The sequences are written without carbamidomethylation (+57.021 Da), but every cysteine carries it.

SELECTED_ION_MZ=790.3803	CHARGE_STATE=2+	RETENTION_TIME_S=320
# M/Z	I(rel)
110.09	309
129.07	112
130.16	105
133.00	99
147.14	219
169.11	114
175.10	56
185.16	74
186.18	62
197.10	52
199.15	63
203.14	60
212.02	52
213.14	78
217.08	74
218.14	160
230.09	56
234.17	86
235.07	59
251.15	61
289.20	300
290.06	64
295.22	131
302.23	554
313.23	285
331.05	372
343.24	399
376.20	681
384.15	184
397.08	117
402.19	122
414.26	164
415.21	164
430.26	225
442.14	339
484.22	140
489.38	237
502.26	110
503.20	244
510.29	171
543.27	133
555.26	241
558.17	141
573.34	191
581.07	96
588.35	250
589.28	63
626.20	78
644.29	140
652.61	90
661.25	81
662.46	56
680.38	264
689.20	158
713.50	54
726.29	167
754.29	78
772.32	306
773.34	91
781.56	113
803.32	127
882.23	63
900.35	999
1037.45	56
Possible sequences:
- ESNVLHPNGECPVK | 99%
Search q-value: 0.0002
Stretches of unproven order: E1-S2, G9-E10, P12-V13
Fragment matches: 110.09 (H immonium); 129.07 (y(1)-H2O); 147.14 (y(1)); 199.15 (b(2)-H2O); 217.08 (b(2)); 313.23 (b(3)-H2O); 331.05 (b(3)); 343.24 (y(3)); 402.19 (a(4) or y(7) 2+); 430.26 (b(4)); 503.20 (y(4)); 543.27 (b(5)); 680.38 (b(6)); 689.20 (y(6)); 781.56 (precursor-H2O 2+); 803.32 (y(7)); 900.35 (y(8)); 1037.45 (y(9))

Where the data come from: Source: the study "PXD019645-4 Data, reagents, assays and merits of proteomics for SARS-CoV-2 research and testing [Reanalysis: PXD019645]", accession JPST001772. Digestion protease: trypsin. Acquired on Orbitrap Fusion Lumos. Fragments were measured at unit resolution, so match them within 0.5 m/z.